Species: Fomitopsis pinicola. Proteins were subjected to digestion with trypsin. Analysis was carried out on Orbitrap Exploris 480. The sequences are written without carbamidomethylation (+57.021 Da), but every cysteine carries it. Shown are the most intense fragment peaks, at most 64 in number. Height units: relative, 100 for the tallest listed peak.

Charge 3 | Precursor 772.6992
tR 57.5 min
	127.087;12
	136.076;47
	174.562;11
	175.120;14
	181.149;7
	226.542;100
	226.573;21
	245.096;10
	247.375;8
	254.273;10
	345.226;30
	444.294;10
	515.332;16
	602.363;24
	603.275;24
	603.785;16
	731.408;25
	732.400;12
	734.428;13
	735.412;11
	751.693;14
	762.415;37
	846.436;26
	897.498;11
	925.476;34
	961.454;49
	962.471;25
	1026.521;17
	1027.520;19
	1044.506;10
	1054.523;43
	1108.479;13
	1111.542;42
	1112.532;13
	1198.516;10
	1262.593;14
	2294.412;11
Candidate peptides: {"YRVETLYEGPM[Oxidation]DDESAVGIR": "almost certain, 99%"}
Theoretical neutral mass: 2315.0740 Da
Mass error: +0.8 ppm
Share of listed intensity explained: 58%
Ions assigned:
175.12  y1
345.23  y3
444.29  y4
515.33  y5
602.36  y6
731.41  y7
846.44  y8
961.45  y9
603.28  y11(2+)
762.42  b6
925.48  b7
1054.52  b8
1111.54  b9
1026.52  a8
245.10  int. PM[Oxidation]
136.08  imm. Y
1027.52  a8+i